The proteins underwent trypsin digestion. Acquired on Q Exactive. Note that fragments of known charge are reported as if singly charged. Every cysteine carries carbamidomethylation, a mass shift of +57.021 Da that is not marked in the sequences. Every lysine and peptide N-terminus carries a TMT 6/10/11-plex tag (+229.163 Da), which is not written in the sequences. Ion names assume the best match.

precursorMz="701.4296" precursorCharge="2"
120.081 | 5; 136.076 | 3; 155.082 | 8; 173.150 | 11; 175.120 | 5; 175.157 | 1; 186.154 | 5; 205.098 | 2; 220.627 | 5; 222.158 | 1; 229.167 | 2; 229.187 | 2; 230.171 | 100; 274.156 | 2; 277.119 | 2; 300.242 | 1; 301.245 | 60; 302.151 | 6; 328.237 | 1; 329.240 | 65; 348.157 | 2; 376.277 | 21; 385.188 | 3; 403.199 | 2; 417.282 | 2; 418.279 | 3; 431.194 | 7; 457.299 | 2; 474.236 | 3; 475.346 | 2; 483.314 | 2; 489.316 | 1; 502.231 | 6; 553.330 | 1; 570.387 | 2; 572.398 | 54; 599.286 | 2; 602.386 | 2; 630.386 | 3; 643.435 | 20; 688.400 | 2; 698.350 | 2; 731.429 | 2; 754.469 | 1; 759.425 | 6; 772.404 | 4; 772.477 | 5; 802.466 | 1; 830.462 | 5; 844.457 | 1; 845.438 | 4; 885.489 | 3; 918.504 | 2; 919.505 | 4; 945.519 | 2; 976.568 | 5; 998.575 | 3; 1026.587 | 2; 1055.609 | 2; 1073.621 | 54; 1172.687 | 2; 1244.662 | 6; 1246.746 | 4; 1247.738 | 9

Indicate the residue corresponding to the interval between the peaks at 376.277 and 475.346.
They sit 99.069 apart, and that matches valine (V) (residue mass 99.068).

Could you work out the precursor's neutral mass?
Using (m/z − 1.00728) × 2, the mass is 1400.845 Da.

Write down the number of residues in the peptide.
Residue count: 9.

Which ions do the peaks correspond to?
- y(1), 376.28
- y(2), 475.35
- y(3), 572.40
- y(4), 643.44
- y(5), 772.48
- y(7), 976.57
- y(8), 1073.62
- b(1), 329.24
- b(3), 483.31
- b(4), 630.39
- b(5), 759.43
- b(6), 830.46
- b(8), 1026.59
- y(5)-18, 754.47
- y(8)-18, 1055.61
- a(1), 301.25
- a(4), 602.39
- a(5), 731.43
- a(6), 802.47
- int. PG, 155.08
- int. GF, 205.10
- int. FE, 277.12
- int. PGF, 302.15
- int. FEA, 348.16
- int. PGFE, 431.19
- int. PGFEA, 502.23
- int. PGFEAP, 599.29
- immonium F, 120.08
- intact tag, 230.17

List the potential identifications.
  VPGFEAPVK [99%]

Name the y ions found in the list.
y1, y2, y3, y4, y5, y7 and y8.

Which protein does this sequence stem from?
Glutamine synthetase (glnA1, Q0K990), residues 326 to 334.

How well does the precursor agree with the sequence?
m/z calculated: 701.4289. Resulting error: +0.9 ppm.